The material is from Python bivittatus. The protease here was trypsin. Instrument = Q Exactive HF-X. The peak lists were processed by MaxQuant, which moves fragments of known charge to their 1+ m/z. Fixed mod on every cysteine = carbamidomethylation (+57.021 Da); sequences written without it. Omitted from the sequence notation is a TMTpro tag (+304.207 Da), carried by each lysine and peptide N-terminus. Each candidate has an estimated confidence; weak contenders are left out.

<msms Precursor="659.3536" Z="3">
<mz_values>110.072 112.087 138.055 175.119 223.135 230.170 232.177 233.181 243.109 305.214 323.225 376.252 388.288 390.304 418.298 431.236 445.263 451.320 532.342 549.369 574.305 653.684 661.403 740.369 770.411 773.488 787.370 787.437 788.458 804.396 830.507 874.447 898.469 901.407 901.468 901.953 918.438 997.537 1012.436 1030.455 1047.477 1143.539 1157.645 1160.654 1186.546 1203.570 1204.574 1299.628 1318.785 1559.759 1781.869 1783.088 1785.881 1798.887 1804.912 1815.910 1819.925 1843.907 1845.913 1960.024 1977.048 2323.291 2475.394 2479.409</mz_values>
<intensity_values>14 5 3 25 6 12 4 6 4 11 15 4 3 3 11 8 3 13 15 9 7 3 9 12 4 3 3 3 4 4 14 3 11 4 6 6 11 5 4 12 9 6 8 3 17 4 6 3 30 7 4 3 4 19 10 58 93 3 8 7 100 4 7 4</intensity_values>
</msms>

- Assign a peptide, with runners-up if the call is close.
  LNQIGVENTEENRR
Match confidence: 0.99

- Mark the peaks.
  [(112.09, "immonium R-NH3"), (175.12, "y1"), (223.14, "y3++"), (305.21, "tag ion"), (390.30, "a1"), (418.30, "b1"), (445.26, "y3"), (532.34, "b2"), (574.31, "y4"), (653.68, "precursor-NH3+++"), (773.49, "b4"), (787.37, "y6-NH3"), (804.40, "y6"), (830.51, "b5"), (901.41, "y7-NH3"), (901.47, "b13++"), (918.44, "y7"), (1030.46, "y8-NH3"), (1047.48, "y8"), (1186.55, "y10-NH3"), (1203.57, "y10"), (1299.63, "y11-NH3")]

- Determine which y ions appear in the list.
  y1, y3, y4, y6, y7, y8 and y10.

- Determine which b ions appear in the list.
  b1, b2, b4, b5 and b13.

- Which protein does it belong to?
  Fructose-bisphosphate aldolase (ALDOC, A0A9F2RCU9), residues 53 to 66.

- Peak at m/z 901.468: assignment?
  The ion b13++ accounts for m/z 901.468: the first 13 residues (LNQIGVENTEENR), charge 2+.